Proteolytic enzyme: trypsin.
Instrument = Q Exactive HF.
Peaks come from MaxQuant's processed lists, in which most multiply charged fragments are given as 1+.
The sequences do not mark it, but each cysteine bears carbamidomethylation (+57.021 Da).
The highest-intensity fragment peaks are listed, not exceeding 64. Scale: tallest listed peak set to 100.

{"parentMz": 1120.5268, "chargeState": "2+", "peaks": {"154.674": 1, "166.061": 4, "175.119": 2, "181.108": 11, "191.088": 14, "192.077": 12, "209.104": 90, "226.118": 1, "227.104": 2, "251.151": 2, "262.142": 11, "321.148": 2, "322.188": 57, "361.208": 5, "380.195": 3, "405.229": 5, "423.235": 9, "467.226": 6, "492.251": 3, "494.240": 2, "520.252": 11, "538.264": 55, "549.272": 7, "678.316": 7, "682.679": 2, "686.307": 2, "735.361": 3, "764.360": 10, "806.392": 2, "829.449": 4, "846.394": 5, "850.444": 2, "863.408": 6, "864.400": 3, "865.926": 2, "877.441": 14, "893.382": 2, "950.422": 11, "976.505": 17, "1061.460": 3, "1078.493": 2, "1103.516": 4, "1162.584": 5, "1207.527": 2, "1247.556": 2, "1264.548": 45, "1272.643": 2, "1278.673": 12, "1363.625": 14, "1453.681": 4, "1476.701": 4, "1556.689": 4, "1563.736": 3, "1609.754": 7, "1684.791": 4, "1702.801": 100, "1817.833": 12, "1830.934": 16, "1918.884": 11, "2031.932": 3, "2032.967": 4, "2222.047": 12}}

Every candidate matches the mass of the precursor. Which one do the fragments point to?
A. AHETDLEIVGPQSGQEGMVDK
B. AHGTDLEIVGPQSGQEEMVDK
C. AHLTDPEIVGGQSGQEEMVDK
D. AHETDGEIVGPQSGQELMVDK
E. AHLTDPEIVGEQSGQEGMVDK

E

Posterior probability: 99%
Assignments:
- 181.108: a(2)+
- 209.104: b(2)+
- 227.104: internal PE
- 251.151: internal HL
- 262.142: y(2)+
- 322.188: b(3)+
- 361.208: y(3)+
- 405.229: b(4)-H2O+
- 423.235: b(4)+
- 467.226: internal HLTD
- 492.251: y(4)+
- 520.252: b(5)-H2O+
- 538.264: b(5)+
- 549.272: y(5)+
- 678.316: y(6)+
- 764.360: b(7)+
- 846.394: b(16)++
- 863.408: y(8)+
- 877.441: b(8)+
- 950.422: y(9)+
- 976.505: b(9)+
- 1061.460: y(10)-NH3+
- 1078.493: y(10)+
- 1162.584: b(11)+
- 1207.527: y(11)+
- 1264.548: y(12)+
- 1272.643: b(12)-H2O+
- 1363.625: y(13)+
- 1476.701: y(14)+
- 1684.791: y(16)-H2O+
- 1702.801: y(16)+
- 1817.833: y(17)+
- 1918.884: y(18)+
- 2031.932: y(19)+